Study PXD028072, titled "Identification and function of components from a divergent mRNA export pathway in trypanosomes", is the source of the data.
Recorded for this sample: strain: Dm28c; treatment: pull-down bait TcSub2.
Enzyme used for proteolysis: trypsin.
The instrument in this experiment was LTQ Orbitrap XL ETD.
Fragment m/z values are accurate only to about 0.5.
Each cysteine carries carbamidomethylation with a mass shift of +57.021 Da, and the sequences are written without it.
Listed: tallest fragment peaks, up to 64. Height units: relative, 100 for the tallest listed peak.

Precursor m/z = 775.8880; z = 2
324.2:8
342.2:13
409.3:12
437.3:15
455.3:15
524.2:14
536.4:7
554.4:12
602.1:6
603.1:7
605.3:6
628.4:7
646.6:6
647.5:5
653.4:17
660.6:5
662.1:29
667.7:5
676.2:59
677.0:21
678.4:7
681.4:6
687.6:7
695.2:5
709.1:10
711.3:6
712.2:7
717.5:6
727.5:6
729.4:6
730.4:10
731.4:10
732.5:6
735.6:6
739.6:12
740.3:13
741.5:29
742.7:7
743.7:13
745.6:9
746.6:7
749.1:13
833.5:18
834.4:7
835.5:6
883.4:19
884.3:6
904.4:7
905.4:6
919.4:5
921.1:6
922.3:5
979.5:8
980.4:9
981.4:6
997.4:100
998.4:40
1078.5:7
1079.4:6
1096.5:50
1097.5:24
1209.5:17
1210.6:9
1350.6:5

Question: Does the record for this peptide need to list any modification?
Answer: Negative.

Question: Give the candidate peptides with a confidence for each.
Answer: {"EVLLVNETEDAYR": 0.99}

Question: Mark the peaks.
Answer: y8 (997.4); y9 (1096.5); y8 13C (998.4); y11++ (662.1); y9 13C (1097.5); y7 (883.4); y10 (1209.5); y5 (653.4); b4-H2O (437.3); b4 (455.3); y4 (524.2); b3 (342.2); b5 (554.4); y3 (409.3); y8-NH3 (980.4); y10 13C (1210.6); y8-H2O (979.5); b3-H2O (324.2); b5-H2O (536.4); y9-H2O (1078.5); y7 13C (884.3); y8-NH3 13C (981.4); y10++ (605.3); y12++ (711.3)

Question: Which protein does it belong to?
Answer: Pumilio/PUF RNA binding protein 4 (TCDM_08302, V5D8H4), residues 472 to 484.